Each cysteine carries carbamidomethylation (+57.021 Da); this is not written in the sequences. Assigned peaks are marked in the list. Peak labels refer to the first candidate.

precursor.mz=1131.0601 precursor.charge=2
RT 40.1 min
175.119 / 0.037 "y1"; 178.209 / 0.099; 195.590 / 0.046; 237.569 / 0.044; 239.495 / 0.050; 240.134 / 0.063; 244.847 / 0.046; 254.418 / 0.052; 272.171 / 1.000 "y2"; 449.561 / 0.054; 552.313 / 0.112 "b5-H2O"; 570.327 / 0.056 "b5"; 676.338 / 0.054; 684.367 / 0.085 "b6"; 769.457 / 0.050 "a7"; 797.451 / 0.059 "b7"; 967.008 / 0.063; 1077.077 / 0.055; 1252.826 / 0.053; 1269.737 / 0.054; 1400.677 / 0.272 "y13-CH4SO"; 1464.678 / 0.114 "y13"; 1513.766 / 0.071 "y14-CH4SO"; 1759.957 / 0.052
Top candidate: EAQKLNIPVFAM[Oxidation]VDTNSDPR
Assignment confidence: good
Runners-up: none found
Mods: oxidation on M12 | Protein match: Small ribosomal subunit protein uS2 (rpsB, A5FJG9)

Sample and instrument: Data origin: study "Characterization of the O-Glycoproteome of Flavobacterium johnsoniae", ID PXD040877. The sample was sourced from Flavobacterium johnsoniae UW101. Sample conditions: strain: UW101; extract: SDS-PAGE gel bands, trypsin digest. The digesting enzyme was trypsin. Instrument | Orbitrap Fusion Lumos.